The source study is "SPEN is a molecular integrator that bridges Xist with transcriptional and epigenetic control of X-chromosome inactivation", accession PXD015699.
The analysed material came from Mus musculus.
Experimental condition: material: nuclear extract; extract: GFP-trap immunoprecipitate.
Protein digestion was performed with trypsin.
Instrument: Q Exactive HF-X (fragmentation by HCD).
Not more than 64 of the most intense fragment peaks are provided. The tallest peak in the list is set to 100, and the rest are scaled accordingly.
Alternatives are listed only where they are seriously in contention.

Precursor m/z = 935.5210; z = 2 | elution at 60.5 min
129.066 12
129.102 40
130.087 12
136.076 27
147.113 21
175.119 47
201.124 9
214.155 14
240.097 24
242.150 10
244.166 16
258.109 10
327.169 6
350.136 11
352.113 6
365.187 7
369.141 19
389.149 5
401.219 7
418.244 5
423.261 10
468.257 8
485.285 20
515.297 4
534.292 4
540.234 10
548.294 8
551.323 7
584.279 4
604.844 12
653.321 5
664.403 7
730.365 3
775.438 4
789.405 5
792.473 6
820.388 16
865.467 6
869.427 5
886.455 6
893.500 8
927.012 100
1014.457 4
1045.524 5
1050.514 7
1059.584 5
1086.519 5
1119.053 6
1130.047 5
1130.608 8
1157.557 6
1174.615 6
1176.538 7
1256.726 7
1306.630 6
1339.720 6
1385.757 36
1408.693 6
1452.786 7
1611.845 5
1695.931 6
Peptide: QISRPSAAGINLMIGSVR
Estimated confidence: 90%
Lower-ranked matches: none found
Explained intensity: 46%
Cleavages seen: 8 of 17
Protein match: ATP-dependent RNA helicase A (Dhx9, O70133)
Location: 1138-1155
Measured neutral mass: 1869.027 Da
Assigned peaks: 129.066: internal AG, 175.119: y1, 201.124: internal IS, 214.155: a2, 242.150: b2, 327.169: internal PSAA, 401.219: y4-17, 418.244: y4, 468.257: b4-17, 485.285: b4, 548.294: b11^2, 604.844: b12^2, 775.438: y7, 927.012: prec-17^2, 1059.584: y10, 1339.720: b13, 1385.757: y14, 1452.786: b14, 1611.845: y16-17, 1695.931: b17